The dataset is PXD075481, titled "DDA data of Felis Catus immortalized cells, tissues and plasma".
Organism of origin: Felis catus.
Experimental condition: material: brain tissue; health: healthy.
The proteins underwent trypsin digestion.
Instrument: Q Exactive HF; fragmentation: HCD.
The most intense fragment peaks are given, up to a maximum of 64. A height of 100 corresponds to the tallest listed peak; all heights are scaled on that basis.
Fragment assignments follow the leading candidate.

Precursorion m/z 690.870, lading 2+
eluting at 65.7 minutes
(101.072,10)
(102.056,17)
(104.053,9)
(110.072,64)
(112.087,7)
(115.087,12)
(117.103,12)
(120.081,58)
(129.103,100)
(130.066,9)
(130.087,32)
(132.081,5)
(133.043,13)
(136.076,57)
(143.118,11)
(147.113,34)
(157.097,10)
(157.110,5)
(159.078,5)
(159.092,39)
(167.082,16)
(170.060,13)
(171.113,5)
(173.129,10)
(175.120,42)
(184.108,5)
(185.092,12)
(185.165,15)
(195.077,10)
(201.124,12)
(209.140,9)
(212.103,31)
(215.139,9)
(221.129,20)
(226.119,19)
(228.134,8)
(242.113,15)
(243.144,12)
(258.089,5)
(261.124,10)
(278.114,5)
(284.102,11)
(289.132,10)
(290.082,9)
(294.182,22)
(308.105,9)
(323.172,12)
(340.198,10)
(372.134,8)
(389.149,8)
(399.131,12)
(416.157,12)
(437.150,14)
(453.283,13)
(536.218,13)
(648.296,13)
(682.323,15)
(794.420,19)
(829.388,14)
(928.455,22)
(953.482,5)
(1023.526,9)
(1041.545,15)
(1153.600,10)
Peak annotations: 147.113 (y1) | 294.182 (y2) | 682.323 (y5) | 829.388 (y6) | 928.455 (y7) | 1041.545 (y8) | 212.103 (b2) | 340.198 (b3) | 453.283 (b4) | 129.103 (y1-H2O) | 130.087 (y1-NH3) | 1023.526 (y8-H2O) | 195.077 (b2-NH3) | 323.172 (b3-NH3) | 184.108 (a2) | 389.149 (internal C[+57.0215]EV) | 437.150 (internal FC[+57.0215]E) | 536.218 (internal VFC[+57.0215]E) | 102.056 (imm. E) | 120.081 (imm. F) | 133.043 (imm. C(cam))
Rank 1: PNKLVFC[+57.0215]EVFK
Match confidence: secure
Calculated monoisotopic mass: 1379.7271 Da; Share of listed intensity explained: 43%; Cleavages seen: 7 of 10; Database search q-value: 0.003; From protein: Glutamine synthetase (GLUL, A0ABI7WDJ3); Location: 226-236; Species: Felis catus; Precursor neutral mass: 1379.725 Da; Peptide ends: one end was not made by the enzyme; Residues whose order the peaks leave open: P1-N2, C7-V9